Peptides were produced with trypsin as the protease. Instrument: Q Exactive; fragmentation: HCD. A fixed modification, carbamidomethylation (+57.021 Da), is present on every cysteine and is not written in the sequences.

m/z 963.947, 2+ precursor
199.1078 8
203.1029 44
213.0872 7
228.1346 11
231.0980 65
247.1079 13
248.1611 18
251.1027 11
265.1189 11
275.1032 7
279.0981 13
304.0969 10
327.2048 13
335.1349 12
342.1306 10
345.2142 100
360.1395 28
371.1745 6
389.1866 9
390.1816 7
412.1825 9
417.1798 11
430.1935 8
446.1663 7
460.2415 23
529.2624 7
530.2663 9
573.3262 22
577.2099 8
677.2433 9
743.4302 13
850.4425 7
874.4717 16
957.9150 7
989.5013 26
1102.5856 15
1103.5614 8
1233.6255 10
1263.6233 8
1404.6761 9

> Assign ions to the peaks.
248.16,y2 +TK
345.21,y3 +P
460.24,y4 +D
573.33,y5 +L
743.43,y7 +GI
874.47,y8 +M
989.50,y9 +D
1102.59,y10 +I
1233.63,y11 +M
231.10,b2 +TE
360.14,b3 +E
327.20,y3-H2O
213.09,b2-H2O
342.13,b3-H2O
677.24,b6-NH3
203.10,a2
199.11,internal PT
304.10,internal DMG
335.13,internal YGN
417.18,internal IDMG

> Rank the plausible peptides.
{"TEEYGNMIDMGILDPTK": 0.99}

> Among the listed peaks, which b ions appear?
b2 and b3.